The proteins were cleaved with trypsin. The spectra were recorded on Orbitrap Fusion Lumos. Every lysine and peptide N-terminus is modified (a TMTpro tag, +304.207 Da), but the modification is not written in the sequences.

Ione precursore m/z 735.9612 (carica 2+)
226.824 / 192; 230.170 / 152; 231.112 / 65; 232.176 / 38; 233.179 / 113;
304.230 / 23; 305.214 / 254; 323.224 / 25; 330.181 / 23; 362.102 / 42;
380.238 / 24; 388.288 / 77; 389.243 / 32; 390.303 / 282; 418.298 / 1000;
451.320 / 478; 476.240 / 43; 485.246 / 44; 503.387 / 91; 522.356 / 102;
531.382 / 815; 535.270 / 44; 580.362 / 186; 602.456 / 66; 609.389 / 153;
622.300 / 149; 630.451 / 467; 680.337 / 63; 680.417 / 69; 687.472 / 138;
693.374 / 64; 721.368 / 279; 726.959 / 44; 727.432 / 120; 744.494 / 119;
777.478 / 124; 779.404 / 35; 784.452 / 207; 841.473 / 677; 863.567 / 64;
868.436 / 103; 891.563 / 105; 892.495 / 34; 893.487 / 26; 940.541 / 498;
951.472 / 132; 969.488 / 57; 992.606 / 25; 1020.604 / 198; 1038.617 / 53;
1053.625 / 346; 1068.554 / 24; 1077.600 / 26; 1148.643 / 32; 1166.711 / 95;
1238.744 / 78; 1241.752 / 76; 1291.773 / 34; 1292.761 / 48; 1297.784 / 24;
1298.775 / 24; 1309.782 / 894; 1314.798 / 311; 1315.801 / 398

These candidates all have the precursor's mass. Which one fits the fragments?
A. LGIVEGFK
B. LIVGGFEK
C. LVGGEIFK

LIVGGFEK, candidate B. Looking at matched b and y ions, we get 6 for A, 14 for B and 4 for C.

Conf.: 0.99
Identified fragments:
y1: 451.320
y2: 580.362
y3: 727.432
y4: 784.452
y5: 841.473
y6: 940.541
y7: 1053.625
b1: 418.298
b2: 531.382
b3: 630.451
b4: 687.472
b5: 744.494
b6: 891.563
b7: 1020.604
a1: 390.303
a2: 503.387
a3: 602.456
a6: 863.567
a7: 992.606
parent-H2O^2: 726.959
intact tag: 305.214